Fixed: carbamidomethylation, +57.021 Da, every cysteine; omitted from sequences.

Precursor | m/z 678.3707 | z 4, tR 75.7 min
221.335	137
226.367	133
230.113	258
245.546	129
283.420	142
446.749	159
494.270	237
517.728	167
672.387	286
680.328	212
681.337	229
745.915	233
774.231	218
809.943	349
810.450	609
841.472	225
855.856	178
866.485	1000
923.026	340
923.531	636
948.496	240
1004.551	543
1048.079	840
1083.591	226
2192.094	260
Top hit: TQSGLQSYLLQFHGLVRLVHQER picked at isotope +1
Confidence: highly likely, 90%
Alternatives: none close
Modified residues: none
Molecular formula: C121H193N37O34
Share of listed intensity explained: 64%
Cleavages seen: 8 of 22
Protein's organism: Homo sapiens
Observed mass: 2709.454 Da (M+1 peak)
Residues whose order the peaks leave open: T1-Q2, S3-Q6, H13-R23
Peaks accounted for: 866.485 = y14 2+; 1048.079 = y17 2+; 923.531 = y15 2+ iso1; 810.450 = y13 2+ iso1; 1004.551 = y16 2+; 809.943 = y13 2+; 923.026 = y15 2+; 672.387 = y11 2+; 230.113 = b2; 745.915 = y12 2+

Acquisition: Sample: Homo sapiens. The sample: material: urine; method: MStern blot, Q Exactive, 75 min gradient, DDA. Enzymatic digestion was performed using trypsin. Ions fragmented via HCD.